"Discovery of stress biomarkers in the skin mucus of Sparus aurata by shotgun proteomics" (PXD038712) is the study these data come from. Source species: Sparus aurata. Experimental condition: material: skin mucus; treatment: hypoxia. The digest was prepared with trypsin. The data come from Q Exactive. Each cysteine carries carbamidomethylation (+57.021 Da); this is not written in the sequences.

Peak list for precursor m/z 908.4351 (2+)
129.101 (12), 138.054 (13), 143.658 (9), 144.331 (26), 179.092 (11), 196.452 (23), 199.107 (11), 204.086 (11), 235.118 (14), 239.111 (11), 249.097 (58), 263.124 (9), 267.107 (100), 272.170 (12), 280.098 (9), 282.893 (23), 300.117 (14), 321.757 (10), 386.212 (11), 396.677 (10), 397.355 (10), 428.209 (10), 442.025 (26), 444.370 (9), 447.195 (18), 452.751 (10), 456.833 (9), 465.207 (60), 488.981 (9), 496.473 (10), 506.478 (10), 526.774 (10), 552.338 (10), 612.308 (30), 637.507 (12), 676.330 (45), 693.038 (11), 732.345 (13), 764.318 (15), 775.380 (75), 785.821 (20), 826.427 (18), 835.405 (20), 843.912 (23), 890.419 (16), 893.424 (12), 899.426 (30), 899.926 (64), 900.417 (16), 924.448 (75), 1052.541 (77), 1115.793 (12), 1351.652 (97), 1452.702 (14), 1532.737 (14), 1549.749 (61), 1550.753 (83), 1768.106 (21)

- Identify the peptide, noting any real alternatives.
  (ac)-SHPTPSDKPTNPENPR
Estimated confidence: 99%

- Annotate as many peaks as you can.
    199.107 internal-PT
  235.118 internal-HP
  239.111 a2
  249.097 b2-H2O
  267.107 b2
  272.170 y2
  300.117 internal-PSD
  386.212 y3
  428.209 internal-PSDK
  447.195 b4-H2O
  465.207 b4
  526.774 y9++
  612.308 y5
  676.330 y12++
  764.318 b7
  775.380 y14++
  843.912 y15++
  899.426 parent-H2O++
  924.448 y8
  1052.541 y9
  1351.652 y12
  1452.702 y13
  1532.737 y14-NH3
  1549.749 y14
  1550.753 y14 M+1

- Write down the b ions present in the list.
  b2, b4 and b7.

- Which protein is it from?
  Peptidyl-prolyl cis-trans isomerase D (PPID, A0A671VPQ7), residues 2 to 17.

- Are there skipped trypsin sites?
  No missed cleavages.